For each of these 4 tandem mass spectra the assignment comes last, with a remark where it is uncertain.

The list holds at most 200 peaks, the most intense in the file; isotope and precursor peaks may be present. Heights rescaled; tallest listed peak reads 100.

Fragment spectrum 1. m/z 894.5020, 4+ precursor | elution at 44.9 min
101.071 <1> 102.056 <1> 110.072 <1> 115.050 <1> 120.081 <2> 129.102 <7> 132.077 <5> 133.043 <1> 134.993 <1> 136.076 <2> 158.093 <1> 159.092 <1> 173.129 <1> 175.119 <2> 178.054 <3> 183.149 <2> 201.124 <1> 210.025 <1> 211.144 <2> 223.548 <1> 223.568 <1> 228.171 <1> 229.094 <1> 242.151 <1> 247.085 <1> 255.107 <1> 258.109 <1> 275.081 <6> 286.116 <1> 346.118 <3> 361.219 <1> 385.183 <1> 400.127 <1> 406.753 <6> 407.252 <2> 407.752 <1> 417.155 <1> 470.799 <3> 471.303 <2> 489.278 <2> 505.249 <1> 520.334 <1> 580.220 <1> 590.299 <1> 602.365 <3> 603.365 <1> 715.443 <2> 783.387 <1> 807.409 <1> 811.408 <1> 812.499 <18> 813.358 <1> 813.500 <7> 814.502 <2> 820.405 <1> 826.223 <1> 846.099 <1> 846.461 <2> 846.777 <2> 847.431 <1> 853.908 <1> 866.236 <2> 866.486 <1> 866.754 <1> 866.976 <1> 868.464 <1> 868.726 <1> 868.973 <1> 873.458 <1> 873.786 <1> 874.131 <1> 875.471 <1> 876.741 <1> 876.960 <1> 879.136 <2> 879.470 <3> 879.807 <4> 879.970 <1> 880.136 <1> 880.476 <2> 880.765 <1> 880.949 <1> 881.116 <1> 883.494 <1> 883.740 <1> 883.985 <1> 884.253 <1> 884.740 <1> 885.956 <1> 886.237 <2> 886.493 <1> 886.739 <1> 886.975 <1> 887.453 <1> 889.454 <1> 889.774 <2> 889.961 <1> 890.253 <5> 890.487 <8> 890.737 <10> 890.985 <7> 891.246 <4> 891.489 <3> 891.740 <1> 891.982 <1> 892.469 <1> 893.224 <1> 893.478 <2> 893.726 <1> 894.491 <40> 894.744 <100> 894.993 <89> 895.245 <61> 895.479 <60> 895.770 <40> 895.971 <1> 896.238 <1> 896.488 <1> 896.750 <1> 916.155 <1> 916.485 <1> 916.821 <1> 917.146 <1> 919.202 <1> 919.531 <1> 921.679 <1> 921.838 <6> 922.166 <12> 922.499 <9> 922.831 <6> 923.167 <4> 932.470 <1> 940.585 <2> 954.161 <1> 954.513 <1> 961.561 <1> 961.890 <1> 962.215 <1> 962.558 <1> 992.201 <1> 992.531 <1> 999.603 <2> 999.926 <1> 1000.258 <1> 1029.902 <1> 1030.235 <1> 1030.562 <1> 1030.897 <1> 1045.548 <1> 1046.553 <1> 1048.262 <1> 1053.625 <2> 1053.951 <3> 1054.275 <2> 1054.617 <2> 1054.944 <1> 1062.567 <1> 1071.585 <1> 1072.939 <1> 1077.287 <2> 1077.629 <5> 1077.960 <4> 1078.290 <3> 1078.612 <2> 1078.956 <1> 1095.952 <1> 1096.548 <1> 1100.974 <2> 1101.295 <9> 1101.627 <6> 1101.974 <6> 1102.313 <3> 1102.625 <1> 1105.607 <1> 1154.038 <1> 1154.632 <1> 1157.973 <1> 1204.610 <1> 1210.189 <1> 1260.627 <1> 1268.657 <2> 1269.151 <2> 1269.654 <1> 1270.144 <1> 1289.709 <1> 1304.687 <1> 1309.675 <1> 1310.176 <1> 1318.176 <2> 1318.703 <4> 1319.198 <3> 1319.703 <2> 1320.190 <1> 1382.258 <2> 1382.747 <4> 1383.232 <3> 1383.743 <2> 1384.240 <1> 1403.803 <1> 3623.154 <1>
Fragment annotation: 175.119 -> y1 +R, 361.219 -> y3 +VS, 489.278 -> y4 +Q, 602.365 -> y5 +L, 715.443 -> y6 +L, 812.499 -> y7 +P, 406.753 -> y7^2, 940.585 -> y8 +K, 470.799 -> y8^2, 520.334 -> y9^2 +V, 961.561 -> y22^3, 1053.625 -> y24^3 +YL, 1077.287 -> y25^3 +A, 1100.974 -> y26^3 +A, 275.081 -> b2 +NC(cam), 346.118 -> b3 +A, 417.155 -> b4 +A, 580.220 -> b5 +Y, 1204.610 -> b10, 1268.657 -> b19^2, 846.099 -> b19^3, 1318.176 -> b20^2 +V, 879.136 -> b20^3, 1382.258 -> b21^2 +K, 921.838 -> b21^3, 158.093 -> y1-NH3, 400.127 -> b4-NH3, 1309.675 -> b20-NH3^2, 247.085 -> a2, 890.253 -> prec-NH3^4, 183.149 -> int. PL-CO, 211.144 -> int. PL, 228.171 -> int. KV, 242.151 -> int. LQ, 101.071 -> imm(Q), 120.081 -> imm(F), 133.043 -> imm(C(cam)), 136.076 -> imm(Y), 159.092 -> imm(W), 407.252 -> y7^2 M+1, 407.752 -> y7^2 M+2, 471.303 -> y8^2 M+1, 603.365 -> y5 M+1, 813.500 -> y7 M+1, 814.502 -> y7 M+2, 879.470 -> b20^3 M+1, 879.807 -> b20^3 M+2, 880.136 -> b20^3 M+3, 922.166 -> b21^3 M+1, 922.499 -> b21^3 M+2, 922.831 -> b21^3 M+3, 961.890 -> y22^3 M+1, 1053.951 -> y24^3 M+1, 1077.629 -> y25^3 M+1, 1077.960 -> y25^3 M+2, 1078.290 -> y25^3 M+3, 1269.151 -> b19^2 M+1, 1269.654 -> b19^2 M+2, 1310.176 -> b20-NH3^2 M+1
Best match: NC(cam)AAYLKLRNWQWWRLFTKVKPLLQVSR [almost certain, 99%]
Theoretical neutral mass: 3573.9660 Da; Cleavages seen: 14 of 27; Protein match: Myosin-9 (MYH9, P35579)

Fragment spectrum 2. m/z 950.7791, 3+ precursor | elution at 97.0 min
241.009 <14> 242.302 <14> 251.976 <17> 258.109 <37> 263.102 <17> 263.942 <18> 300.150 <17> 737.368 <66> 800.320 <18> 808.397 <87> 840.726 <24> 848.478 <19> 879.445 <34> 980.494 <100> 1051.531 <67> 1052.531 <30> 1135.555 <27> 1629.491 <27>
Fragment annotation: 737.368 -> y7, 808.397 -> y8 +A, 879.445 -> y9 +A, 980.494 -> y10 +T, 1051.531 -> y11 +A, 1135.555 -> b9, 258.109 -> int. EQ, 263.102 -> int. DF, 1052.531 -> y11 M+1
Best match: (carb)-EKLC(cam)YVALDFEQEMATAASSSSLEK [highly likely, 90%]
Theoretical neutral mass: 2849.3099 Da; Cleavages seen: 6 of 24

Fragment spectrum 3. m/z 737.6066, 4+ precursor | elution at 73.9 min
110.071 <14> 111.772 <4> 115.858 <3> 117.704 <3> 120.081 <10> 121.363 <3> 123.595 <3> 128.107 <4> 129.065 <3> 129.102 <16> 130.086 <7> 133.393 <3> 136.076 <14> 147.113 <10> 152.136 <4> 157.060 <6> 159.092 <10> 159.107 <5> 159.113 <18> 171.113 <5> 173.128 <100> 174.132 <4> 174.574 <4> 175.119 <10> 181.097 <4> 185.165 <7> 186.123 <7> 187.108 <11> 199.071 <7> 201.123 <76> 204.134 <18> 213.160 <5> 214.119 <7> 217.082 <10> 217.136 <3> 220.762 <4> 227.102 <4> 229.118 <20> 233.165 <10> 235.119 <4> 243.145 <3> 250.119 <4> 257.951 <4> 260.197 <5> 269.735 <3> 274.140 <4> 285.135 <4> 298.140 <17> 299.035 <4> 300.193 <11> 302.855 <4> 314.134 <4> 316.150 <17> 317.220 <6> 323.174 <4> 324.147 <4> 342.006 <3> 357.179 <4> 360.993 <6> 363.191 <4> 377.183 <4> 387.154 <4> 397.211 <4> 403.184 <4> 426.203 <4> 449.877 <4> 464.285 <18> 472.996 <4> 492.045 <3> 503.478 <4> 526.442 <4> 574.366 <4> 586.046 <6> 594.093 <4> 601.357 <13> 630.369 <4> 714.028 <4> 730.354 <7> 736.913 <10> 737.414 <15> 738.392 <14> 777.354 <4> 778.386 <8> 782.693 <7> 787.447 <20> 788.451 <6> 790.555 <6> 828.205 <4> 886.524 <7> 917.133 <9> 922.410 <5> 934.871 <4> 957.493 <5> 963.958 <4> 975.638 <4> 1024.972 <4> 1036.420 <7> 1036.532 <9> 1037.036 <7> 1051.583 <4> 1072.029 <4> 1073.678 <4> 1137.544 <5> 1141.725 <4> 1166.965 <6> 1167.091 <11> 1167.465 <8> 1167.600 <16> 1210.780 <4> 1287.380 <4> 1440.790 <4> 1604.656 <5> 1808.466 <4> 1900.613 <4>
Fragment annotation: 147.113 -> y1 +K, 204.134 -> y2 +G, 317.220 -> y3 +L, 159.113 -> y3^2, 464.285 -> y4 +F, 201.123 -> b2 +SL, 300.193 -> b3 +V, 129.102 -> y1-H2O, 130.086 -> y1-NH3, 186.123 -> y2-H2O, 187.108 -> y2-NH3, 173.128 -> a2, 274.140 -> int. SVS, 298.140 -> int. VES-H2O, 316.150 -> int. VES, 357.179 -> int. EQV, 387.154 -> int. EEQ, 403.184 -> int. ESVS, 110.071 -> imm(H), 120.081 -> imm(F), 159.092 -> imm(W), 174.132 -> a2 M+1
Best match: SLVESVSSSPNKESNEEEQVWHFLGK as its M+1 isotope [less likely, 35%]; or SLVESVSSSPN(deam)KESNEEEQVWHFLGK [less likely, 20%]; or SLVESVSSSPNKESN(deam)EEEQVWHFLGK [less likely, 20%]; or SLVESVSSSPNKESNEEEQ(deam)VWHFLGK [less likely, 10%]
Protein match: Inorganic pyrophosphatase 2, mitochondrial (PPA2, Q9H2U2)

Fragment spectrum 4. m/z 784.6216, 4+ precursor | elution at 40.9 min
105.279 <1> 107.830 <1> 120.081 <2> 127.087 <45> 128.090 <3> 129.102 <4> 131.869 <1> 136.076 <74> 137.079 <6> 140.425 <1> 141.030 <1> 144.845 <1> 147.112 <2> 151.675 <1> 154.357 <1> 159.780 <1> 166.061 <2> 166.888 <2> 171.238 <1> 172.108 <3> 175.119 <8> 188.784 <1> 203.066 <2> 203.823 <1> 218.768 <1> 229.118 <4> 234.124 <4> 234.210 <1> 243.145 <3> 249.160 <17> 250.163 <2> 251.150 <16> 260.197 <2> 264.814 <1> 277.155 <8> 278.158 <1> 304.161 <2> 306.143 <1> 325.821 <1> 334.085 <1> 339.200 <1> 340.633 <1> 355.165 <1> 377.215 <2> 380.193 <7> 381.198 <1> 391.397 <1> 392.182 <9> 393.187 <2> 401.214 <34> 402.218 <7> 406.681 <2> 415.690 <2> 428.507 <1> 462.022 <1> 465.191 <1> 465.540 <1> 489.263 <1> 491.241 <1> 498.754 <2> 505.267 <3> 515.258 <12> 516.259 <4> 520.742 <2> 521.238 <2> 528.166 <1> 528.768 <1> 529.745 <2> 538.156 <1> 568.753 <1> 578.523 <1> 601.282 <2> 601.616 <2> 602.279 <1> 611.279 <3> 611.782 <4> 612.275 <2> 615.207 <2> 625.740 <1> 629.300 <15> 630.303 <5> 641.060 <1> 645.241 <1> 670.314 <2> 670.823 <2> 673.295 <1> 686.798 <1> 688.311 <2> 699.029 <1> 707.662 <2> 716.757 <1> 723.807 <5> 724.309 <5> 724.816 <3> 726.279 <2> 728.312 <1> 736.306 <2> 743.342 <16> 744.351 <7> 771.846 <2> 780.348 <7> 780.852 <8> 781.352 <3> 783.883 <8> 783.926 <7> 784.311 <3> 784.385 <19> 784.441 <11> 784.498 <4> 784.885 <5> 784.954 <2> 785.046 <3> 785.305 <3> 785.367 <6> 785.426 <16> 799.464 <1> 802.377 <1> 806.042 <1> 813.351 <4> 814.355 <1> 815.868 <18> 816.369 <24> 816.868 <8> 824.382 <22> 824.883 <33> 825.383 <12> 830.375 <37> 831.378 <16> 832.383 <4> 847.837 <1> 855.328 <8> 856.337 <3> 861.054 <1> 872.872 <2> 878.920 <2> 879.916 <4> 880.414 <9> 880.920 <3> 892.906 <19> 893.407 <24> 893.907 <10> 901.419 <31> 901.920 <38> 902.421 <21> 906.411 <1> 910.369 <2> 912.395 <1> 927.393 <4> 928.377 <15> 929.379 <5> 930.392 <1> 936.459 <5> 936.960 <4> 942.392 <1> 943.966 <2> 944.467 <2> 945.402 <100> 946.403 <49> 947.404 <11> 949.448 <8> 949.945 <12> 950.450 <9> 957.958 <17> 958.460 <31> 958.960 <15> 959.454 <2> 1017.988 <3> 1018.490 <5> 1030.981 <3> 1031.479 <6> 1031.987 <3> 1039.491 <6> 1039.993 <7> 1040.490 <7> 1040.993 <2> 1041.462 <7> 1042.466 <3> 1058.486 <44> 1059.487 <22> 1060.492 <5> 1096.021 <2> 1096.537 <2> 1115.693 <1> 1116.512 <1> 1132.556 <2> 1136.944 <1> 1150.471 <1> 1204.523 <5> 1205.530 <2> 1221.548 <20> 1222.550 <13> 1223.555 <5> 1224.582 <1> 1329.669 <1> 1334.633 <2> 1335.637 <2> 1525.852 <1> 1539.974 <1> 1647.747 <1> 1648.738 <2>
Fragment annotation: 175.119 -> y1 +R, 304.161 -> y2 +E, 401.214 -> y3 +P, 515.258 -> y4 +N, 629.300 -> y5 +N, 743.342 -> y6 +N, 830.375 -> y7 +S, 415.690 -> y7^2, 945.402 -> y8 +D, 1058.486 -> y9 +I, 529.745 -> y9^2, 1221.548 -> y10 +Y, 611.279 -> y10^2, 1334.633 -> y11 +I, 251.150 -> b2 +IH, 380.193 -> b3 +E, 855.328 -> b7, 723.807 -> b13^2, 780.348 -> b14^2 +L, 815.868 -> b15^2 +A, 901.419 -> b16^2 +K(carb), 601.282 -> b16^3, 957.958 -> b17^2 +I, 1039.491 -> b18^2 +Y, 813.351 -> y7-NH3, 406.681 -> y7-H2O^2, 927.393 -> y8-H2O, 928.377 -> y8-NH3, 1041.462 -> y9-NH3, 520.742 -> y9-H2O^2, 1204.523 -> y10-NH3, 1132.556 -> y20-NH3^2, 892.906 -> b16-NH3^2, 949.448 -> b17-NH3^2, 1030.981 -> b18-NH3^2, 203.066 -> int. DS, 229.118 -> int. ID, 243.145 -> int. AK(carb), 249.160 -> int. IY-CO, 277.155 -> int. IY, 392.182 -> int. YID, 505.267 -> int. IYID, 136.076 -> imm(Y), 137.079 -> imm(Y) M+1, 250.163 -> int. IY-CO M+1, 278.158 -> int. IY M+1, 381.198 -> b3 M+1, 393.187 -> int. YID M+1, 402.218 -> y3 M+1, 516.259 -> y4 M+1, 601.616 -> b16^3 M+1, 611.782 -> y10^2 M+1, 630.303 -> y5 M+1, 724.309 -> b13^2 M+1, 724.816 -> b13^2 M+2, 744.351 -> y6 M+1, 780.852 -> b14^2 M+1, 781.352 -> b14^2 M+2, 814.355 -> y7-NH3 M+1, 816.369 -> b15^2 M+1, 816.868 -> b15^2 M+2, 831.378 -> y7 M+1, 832.383 -> y7 M+2, 856.337 -> b7 M+1, 893.407 -> b16-NH3^2 M+1, 893.907 -> b16-NH3^2 M+2, 901.920 -> b16^2 M+1, 902.421 -> b16^2 M+2, 929.379 -> y8-NH3 M+1, 946.403 -> y8 M+1, 947.404 -> y8 M+2, 949.945 -> b17-NH3^2 M+1, 950.450 -> b17-NH3^2 M+2, 958.460 -> b17^2 M+1, 958.960 -> b17^2 M+2, 959.454 -> b17^2 M+3, 1031.479 -> b18-NH3^2 M+1, 1031.987 -> b18-NH3^2 M+2, 1039.993 -> b18^2 M+1, 1040.490 -> b18^2 M+2, 1040.993 -> b18^2 M+3, 1042.466 -> y9-NH3 M+1, 1059.487 -> y9 M+1, 1060.492 -> y9 M+2, 1205.530 -> y10-NH3 M+1, 1222.550 -> y10 M+1, 1223.555 -> y10 M+2, 1335.637 -> y11 M+1
Best match: IHEGC(cam)EEPATHNALAK(carb)IYIDSNNNPER [almost certain, 99%]
Theoretical neutral mass: 3134.4476 Da; Cleavages seen: 17 of 26; Protein match: Clathrin heavy chain 1 (CLTC, Q00610)

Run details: Species: Homo sapiens. The sample was digested using trypsin. Which fragmentation method? HCD.